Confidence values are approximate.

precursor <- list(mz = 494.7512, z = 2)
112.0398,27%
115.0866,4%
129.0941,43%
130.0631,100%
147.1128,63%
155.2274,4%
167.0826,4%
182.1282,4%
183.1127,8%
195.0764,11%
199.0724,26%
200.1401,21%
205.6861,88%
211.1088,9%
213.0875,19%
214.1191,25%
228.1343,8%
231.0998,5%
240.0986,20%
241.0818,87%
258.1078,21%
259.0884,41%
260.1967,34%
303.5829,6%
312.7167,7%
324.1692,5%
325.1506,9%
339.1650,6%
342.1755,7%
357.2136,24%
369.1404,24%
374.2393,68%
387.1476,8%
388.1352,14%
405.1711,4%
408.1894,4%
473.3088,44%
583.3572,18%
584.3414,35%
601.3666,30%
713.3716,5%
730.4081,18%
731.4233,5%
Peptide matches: {"[+42.0106]-SEEQVNIK": "99%"}
Formula: C41H69N11O17
Monoisotopic mass: 987.4873 Da
Precursor mass error: +0.6 ppm
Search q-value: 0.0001
Protein match: Small ribosomal subunit protein uS11 (rps11, Q8U0E3)
Protein positions: 2-9
Stretches of unproven order: S1-E2
Annotation: 147.1128 y1, 200.1401 internal QV-CO, 214.1191 internal VN, 228.1343 internal QV, 231.0998 a2, 240.0986 internal EQ-H2O, 241.0818 b2-H2O, 258.1078 internal EQ, 260.1967 y2, 342.1755 internal QVN, 357.2136 y3-NH3, 374.2393 y3, 388.1352 b3, 473.3088 y4, 584.3414 y5-NH3, 601.3666 y5, 730.4081 y6

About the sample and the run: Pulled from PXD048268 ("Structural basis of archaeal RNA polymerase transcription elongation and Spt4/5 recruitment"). Sample source (organism): Pyrococcus furiosus. Protease for the digest: trypsin. Instrument of acquisition: Q Exactive HF.